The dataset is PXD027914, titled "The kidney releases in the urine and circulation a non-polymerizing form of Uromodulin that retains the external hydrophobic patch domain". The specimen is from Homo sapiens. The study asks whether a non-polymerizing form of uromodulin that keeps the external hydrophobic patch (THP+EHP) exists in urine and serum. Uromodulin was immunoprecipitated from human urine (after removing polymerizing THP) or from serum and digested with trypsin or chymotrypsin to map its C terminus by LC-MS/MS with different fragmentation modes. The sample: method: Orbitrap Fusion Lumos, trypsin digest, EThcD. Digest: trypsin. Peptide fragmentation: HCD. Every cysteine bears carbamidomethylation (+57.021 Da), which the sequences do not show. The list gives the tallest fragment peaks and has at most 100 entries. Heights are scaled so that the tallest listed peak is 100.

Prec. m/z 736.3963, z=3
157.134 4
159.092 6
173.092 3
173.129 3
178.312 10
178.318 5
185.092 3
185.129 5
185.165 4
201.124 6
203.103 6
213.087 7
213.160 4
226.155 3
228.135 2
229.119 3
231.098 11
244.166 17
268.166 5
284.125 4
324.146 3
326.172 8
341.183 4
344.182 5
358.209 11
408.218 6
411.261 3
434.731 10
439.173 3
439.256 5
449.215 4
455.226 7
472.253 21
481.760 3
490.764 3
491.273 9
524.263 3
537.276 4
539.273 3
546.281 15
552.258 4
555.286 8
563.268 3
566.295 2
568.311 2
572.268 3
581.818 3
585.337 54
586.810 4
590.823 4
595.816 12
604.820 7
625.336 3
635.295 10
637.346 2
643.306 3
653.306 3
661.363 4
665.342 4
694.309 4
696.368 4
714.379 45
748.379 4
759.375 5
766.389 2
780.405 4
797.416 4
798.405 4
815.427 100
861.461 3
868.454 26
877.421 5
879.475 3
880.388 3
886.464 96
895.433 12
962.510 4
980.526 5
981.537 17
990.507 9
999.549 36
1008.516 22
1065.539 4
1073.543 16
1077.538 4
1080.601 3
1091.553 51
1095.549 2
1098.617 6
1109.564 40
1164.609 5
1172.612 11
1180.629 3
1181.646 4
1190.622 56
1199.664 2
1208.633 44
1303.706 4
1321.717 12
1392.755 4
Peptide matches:
1) ETLLWHN[Deamidated]ITVIATEINNPK (confidence 0.99)
Matched intensity: 82%
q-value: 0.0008
Protein's organism: Homo sapiens
Precursor neutral mass: 2206.167 Da
Identified fragments: 815.43 y7; 886.46 y8; 1190.62 b10-H2O; 585.34 y5; 1091.55 b9-H2O; 714.38 y6; 1208.63 b10; 1109.56 b9; 999.55 y9; 1008.52 b8; 472.25 y4; 244.17 y2; 981.54 y9-H2O; 546.28 b9-H2O(2+); 595.82 b10-H2O(2+); 1321.72 b11; 895.43 b7; 358.21 y3; 231.10 b2; 434.73 y8-H2O(2+); 491.27 y9-H2O(2+); 990.51 b8-H2O; 555.29 b9(2+); 326.17 b3-H2O; 455.23 y4-NH3; 213.09 b2-H2O; 604.82 b10(2+); 201.12 TV internal; 159.09 immonium W; 408.22 y7(2+); 1098.62 y10; 203.10 a2; 185.13 IA internal; 439.26 b4-H2O; 344.18 b3; 877.42 b7-H2O; 980.53 y17-NH3(2+); 341.18 y3-NH3; 185.17 VI-CO internal; 798.41 y7-NH3; 552.26 LWHN[Deamidated] internal; 1392.76 b12; 780.41 b6; 696.37 y6-H2O; 661.36 b11(2+); 1303.71 b11-H2O; 1181.65 y11-H2O; 157.13 IA-CO internal; 797.42 y7-H2O; 213.16 VI internal; 173.13 TV-CO internal; 226.16 y2-H2O; 1080.60 y10-H2O; 229.12 N[Deamidated]I internal; 173.09 AT internal; 439.17 WHN[Deamidated] internal; 324.15 WH internal; 625.34 b5-H2O; 1199.66 y11; 568.31 y5-NH3; 228.14 IN internal